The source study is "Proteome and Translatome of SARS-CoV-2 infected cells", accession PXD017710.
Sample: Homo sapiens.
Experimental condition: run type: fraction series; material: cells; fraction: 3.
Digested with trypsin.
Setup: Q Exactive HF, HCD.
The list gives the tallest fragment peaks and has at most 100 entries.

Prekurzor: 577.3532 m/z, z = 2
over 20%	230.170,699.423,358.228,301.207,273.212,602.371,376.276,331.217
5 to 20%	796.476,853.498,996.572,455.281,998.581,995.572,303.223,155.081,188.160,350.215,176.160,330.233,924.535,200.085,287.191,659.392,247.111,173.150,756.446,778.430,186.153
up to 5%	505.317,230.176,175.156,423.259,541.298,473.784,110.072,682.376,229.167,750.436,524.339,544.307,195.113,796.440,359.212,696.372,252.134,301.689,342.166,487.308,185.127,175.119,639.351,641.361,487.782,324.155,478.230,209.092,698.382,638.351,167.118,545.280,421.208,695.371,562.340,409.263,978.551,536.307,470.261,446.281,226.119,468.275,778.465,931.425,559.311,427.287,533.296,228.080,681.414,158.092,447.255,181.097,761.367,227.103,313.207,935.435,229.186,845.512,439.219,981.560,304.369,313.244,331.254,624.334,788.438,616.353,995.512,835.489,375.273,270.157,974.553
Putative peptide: (+229.16)-AGPPPEK(+229.16)
Assignment confidence: 0.99
Mods: a TMT 6/10/11-plex tag on the N-terminus and a TMT 6/10/11-plex tag on K7
Molecular formula: C47[13C]8H90N10[15N]2O14
Monoisotopic mass: 1152.6909 Da
Matched intensity: 61%
Species: Homo sapiens
Neutral mass: 1152.692 Da
Identified fragments: 155.081: int GP; 167.118: int PP-CO; 195.113: int PP; 209.092: int PE-H2O; 227.103: int PE; 230.170: tag ion; 252.134: int GPP; 273.212: a1; 301.207: b1; 324.155: int PPE; 330.233: a2; 350.215: y4^2; 358.228: b2; 376.276: y1; 421.208: int PPPE; 427.287: a3; 455.281: b3; 487.308: y2-H2O; 505.317: y2; 602.371: y3; 681.414: y4-H2O; 699.423: y4; 750.436: a6; 778.430: b6; 778.465: y5-H2O; 796.476: y5; 835.489: y6-H2O; 853.498: y6